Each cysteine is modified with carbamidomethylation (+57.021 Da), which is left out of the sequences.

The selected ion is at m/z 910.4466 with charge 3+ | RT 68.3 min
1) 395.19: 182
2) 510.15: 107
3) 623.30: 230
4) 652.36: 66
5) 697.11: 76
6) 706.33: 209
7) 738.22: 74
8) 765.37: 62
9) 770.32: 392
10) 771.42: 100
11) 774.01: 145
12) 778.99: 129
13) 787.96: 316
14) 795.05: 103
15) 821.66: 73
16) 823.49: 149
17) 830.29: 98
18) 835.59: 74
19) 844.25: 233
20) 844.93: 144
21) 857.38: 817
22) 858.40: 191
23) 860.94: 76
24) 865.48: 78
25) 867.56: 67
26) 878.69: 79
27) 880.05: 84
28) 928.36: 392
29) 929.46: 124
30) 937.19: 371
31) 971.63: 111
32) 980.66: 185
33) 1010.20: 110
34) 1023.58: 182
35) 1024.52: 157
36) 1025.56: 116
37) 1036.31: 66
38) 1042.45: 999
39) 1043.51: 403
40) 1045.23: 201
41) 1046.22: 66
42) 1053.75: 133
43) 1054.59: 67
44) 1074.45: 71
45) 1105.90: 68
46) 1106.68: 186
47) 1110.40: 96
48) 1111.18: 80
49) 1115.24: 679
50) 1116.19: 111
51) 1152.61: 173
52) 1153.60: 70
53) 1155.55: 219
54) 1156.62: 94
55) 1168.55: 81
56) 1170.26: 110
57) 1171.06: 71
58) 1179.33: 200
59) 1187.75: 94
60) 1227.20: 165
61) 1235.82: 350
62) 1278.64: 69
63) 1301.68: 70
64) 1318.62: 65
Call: VCLQPIRGVEGSDYINASFIDGYR (tentative, 50%) / VCLQPIRGVEGSDYINASFLDGYR (tentative, 50%)
Explained peaks (first sequence):
- y9, 1042.45
- y7, 857.38
- y20++, 1115.24
- y9 iso1, 1043.51
- y6, 770.32
- y8, 928.36
- b17++, 937.19
- y22++, 1235.82
- b14++, 787.96
- y5, 623.30
- y10, 1155.55
- b13++, 706.33
- b19-H2O++, 1045.23
- y21++, 1179.33
- y7 iso1, 858.40
- b18++, 980.66
- y3, 395.19
- b9, 1023.58
- b10, 1152.61
- b15++ or y15-H2O++, 844.93
- b14-H2O++, 778.99
- y8 iso1, 929.46
- b18-H2O++, 971.63
- y18++, 1010.20
- y21-H2O++, 1170.26
- y4, 510.15
- y6 iso1, 771.42
- b20++, 1110.40
- y10 iso1, 1156.62
- b22-H2O++, 1187.75
- b21++, 1168.55
- b15-H2O++, 835.59
- b10 iso1, 1153.60
- y11-NH3, 1301.68
- b7, 867.56
- y11, 1318.62

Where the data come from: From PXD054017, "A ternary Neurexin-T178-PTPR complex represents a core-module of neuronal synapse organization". The study's record names Mus musculus and Rattus norvegicus. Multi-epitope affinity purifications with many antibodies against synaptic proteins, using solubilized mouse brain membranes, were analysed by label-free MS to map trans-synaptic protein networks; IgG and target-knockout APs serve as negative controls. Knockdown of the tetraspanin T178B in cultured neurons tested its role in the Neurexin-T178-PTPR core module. The sample: material: brain membrane fraction; treatment: affinity purification with anti-NRX1-3; method: Orbitrap Elite, CID top10. Protein digestion was performed with trypsin. Fragmentation mode: CID. Fragment tolerance: 0.5 m/z.